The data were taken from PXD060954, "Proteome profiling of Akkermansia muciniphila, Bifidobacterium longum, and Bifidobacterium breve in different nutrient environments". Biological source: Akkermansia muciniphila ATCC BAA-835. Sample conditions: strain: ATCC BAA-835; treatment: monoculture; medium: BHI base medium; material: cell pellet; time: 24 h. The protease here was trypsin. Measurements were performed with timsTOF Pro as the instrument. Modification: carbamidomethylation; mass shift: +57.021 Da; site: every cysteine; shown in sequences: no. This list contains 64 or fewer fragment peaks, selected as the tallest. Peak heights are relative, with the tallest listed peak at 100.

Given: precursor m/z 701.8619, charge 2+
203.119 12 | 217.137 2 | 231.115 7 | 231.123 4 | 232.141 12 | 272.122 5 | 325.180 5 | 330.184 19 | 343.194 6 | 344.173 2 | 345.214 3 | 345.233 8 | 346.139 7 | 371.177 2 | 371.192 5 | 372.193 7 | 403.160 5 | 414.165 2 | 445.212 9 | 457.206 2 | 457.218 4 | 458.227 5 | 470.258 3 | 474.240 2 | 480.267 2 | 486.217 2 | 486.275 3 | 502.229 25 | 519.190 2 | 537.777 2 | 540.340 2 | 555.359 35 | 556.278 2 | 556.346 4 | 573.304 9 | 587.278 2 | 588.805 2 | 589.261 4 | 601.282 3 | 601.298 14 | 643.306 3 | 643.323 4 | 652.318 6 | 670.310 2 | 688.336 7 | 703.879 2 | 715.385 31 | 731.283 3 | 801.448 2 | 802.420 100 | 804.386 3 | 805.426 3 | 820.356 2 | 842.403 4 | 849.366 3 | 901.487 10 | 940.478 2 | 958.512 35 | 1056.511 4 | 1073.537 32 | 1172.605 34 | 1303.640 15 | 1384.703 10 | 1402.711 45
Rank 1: VMVDGVSCPLLGR
Certainty: 0.99
Modifications: only the fixed ones; Monoisotopic mass: 1401.7108 Da; Precursor error: -1.1 ppm; Bond coverage: 9 of 12; From protein: Alanine racemase (Amuc_2011, B2UP50); Precursor neutral mass: 1401.709 Da; Order not fixed by the main ion series: P9-L11, G12-R13
Marked peaks: 203.12 a2 | 231.12 b2 | 232.14 y2 | 272.12 internal VDG | 330.18 b3 | 346.14 internal MVD | 371.19 internal VDGV | 403.16 internal MVDG | 445.21 b4 | 502.23 b5 | 555.36 y5 | 573.30 a6 | 601.30 b6 | 643.32 y12-H2O++ | 652.32 y12++ | 670.31 b7-H2O | 688.34 b7 | 715.39 y6 | 802.42 y7 | 901.49 y8 | 958.51 y9 | 1056.51 y10-NH3 | 1073.54 y10 | 1172.61 y11 | 1303.64 y12 | 1402.71 prec